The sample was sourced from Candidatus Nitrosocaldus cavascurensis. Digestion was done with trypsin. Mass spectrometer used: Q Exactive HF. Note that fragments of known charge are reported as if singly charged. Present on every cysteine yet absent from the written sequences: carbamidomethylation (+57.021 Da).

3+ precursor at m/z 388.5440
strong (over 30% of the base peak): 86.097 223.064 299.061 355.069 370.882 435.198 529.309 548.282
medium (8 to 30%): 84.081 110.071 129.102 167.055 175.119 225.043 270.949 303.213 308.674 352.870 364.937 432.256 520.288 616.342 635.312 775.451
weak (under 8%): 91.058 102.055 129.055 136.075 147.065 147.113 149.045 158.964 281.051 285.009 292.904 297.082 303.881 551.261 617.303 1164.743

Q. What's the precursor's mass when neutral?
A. Evaluating 3 × (m/z − 1.00728) gives 1162.610 Da.

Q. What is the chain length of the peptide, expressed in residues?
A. Number of residues: 9.

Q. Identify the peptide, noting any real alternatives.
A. RYDISPEKR [99%]

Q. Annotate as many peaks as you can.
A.
imm K-NH3	84.081
imm L/I	86.097
imm E	102.055
imm Y	136.075
y1	175.119
y2	303.213
y5^2	308.674
y3	432.256
b3	435.198
a4	520.288
y4	529.309
b4	548.282
y5	616.342
b5-H2O	617.303
b5	635.312